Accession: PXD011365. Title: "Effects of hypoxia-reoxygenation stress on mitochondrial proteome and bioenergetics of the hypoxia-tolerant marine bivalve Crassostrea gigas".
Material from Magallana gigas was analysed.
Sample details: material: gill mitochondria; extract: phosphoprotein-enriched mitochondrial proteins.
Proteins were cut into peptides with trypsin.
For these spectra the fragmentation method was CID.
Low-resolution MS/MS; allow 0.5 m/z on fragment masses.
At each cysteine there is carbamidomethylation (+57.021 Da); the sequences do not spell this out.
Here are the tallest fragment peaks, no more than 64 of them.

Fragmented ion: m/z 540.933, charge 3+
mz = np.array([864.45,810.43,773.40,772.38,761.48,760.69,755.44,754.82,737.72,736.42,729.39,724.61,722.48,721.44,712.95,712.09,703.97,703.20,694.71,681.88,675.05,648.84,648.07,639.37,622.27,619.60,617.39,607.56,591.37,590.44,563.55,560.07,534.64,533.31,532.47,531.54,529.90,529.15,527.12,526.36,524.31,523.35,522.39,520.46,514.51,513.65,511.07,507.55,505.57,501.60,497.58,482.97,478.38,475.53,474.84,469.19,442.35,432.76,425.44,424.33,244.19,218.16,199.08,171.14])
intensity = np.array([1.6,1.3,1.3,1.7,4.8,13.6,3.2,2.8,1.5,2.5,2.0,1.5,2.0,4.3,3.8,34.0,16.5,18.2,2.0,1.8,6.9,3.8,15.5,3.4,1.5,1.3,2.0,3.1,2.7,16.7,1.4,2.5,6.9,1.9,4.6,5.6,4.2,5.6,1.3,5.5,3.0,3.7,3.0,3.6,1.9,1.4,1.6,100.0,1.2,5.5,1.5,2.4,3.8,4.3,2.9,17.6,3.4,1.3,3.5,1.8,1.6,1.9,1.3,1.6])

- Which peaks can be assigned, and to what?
  507.55 (y13^3+ or b9^2+); 712.09 (y12^2+); 469.19 (y12-18^3+); 590.44 (y10^2+ or y5-17); 648.07 (y11^2+); 760.69 (y13^2+); 529.15 (b5); 721.44 (y6); 478.38 (y4); 607.56 (y5); 482.97 (y8^2+); 722.48 (y6 iso1)

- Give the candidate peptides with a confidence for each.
  TPQDSQDKNEFIAK (99%)

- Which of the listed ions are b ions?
  b5.